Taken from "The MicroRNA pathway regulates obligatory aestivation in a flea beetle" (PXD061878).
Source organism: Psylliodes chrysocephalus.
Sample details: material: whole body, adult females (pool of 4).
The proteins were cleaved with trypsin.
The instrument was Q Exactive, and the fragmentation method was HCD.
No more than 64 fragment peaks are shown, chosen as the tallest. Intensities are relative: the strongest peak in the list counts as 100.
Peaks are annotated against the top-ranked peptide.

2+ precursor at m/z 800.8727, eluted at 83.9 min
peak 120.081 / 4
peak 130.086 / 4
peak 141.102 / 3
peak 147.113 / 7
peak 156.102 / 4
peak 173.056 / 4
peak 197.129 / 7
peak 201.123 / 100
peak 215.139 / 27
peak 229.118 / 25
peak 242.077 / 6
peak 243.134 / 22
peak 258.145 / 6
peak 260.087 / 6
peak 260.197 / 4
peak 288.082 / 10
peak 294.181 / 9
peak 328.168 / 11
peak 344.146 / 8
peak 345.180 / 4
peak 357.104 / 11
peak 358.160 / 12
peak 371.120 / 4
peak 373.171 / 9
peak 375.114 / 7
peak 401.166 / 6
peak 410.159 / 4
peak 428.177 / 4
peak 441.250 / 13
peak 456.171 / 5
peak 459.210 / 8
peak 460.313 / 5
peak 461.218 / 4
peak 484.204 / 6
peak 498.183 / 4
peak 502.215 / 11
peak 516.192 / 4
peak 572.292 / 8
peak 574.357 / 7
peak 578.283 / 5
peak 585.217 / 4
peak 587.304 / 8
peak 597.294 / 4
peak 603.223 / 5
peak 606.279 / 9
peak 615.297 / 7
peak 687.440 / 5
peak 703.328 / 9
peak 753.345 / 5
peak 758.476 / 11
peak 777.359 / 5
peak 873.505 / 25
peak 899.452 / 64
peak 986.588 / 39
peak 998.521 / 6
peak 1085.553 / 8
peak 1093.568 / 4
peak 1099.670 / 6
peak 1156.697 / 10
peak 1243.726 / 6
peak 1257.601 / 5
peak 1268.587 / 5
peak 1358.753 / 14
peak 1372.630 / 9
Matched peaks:
m/z 201.123: a2+
m/z 899.452: y7+
m/z 229.118: b2+
m/z 441.250: y3+
m/z 328.168: int PVM
m/z 288.082: int DGD
m/z 1372.630: y12+
m/z 373.171: a4+
m/z 294.181: y2+
m/z 606.279: int PVMMF
m/z 703.328: y5+
m/z 572.292: y4+
m/z 1085.553: y9+
m/z 344.146: b3+
m/z 459.210: int PVMM
m/z 147.113: y1+
m/z 375.114: int DGDS
m/z 197.129: int VP
m/z 998.521: y8+
m/z 260.087: int GDS
m/z 401.166: b4+
m/z 242.077: int GDS-H2O
m/z 1257.601: y11+
m/z 603.223: b6+
m/z 753.345: int PVMMFF
m/z 130.086: y1-NH3+
m/z 585.217: b6-H2O+
m/z 120.081: imm F
m/z 516.192: b5+
m/z 498.183: b5-H2O+
m/z 173.056: int DG
m/z 410.159: int MMF
Best candidate: DIDGDSVPVMMFFK [firm]
Formula: C72H109N15O22S2 | Theoretical neutral mass: 1599.7313 Da | Mass error: -0.3 ppm | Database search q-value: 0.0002 | Source protein: Translationally-controlled tumor protein homolog (PSYICH_LOCUS9064, A0A9P0GB22) | Organism: Psylliodes chrysocephalus | Precursor neutral mass: 1599.731 Da | Residues whose order the peaks leave open: D1-I2, P8-V9
Further peaks fit a co-eluting peptide: LEDSGILDALNSLIK, 2+, precursor 800.94. Ions: b2+ 243.134, y2+ 260.197, b3+ 358.160, y4+ 460.313, b5+ 502.215, y5+ 574.357, b6+ 615.297, y6+ 687.440, y7+ 758.476, y8+ 873.505, y9+ 986.588, y10+ 1099.670, y11+ 1156.697, y12+ 1243.726, y13+ 1358.753